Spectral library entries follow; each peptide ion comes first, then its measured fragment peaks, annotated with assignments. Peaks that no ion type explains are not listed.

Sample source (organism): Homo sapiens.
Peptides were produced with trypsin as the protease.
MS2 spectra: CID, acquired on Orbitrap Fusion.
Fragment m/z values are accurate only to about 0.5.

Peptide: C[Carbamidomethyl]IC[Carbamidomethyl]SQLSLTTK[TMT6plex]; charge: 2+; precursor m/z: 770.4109
376.2 48 y1
477.2 57 y2
578.3 81 y3
579.3 28 y3 13C
633.8 19 y9²⁺
649.1 24 b5
691.4 29 y4
745.2 26 b6-NH3
761.5 100 prec-H2O²⁺
778.4 84 y5
891.5 41 y6
944.4 41 b8-H2O
962.3 30 b8
1045.3 15 b9-H2O
1063.4 35 b9
1106.6 19 y8
1146.5 21 b10-H2O
1164.5 16 b10
1266.6 29 y9
Est. probability: 0.99

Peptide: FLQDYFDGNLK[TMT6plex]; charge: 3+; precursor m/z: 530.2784
376.2 64 y1
377.3 6 y1 13C
379.7 46 y5-H2O²⁺ or y5-NH3²⁺
388.2 8 y5²⁺
407.6 3 b6²⁺
453.1 17 y6-NH3²⁺ or y6-H2O²⁺
461.9 9 y6²⁺
489.4 10 y2
504.2 4 b4
524.3 27 prec-H2O³⁺
550.8 12 b9²⁺
586.3 3 y3-NH3
598.3 12 b10-H2O²⁺
601.0 5 y8²⁺
603.4 3 y3
607.4 100 b10²⁺
643.3 7 y4-NH3
664.8 7 y9²⁺
667.3 28 b5
668.3 6 b5 13C
814.3 26 b6
815.2 8 b6 13C
929.3 5 b7
986.2 4 b8
1100.4 19 b9
1101.4 11 b9 13C
Est. probability: 0.99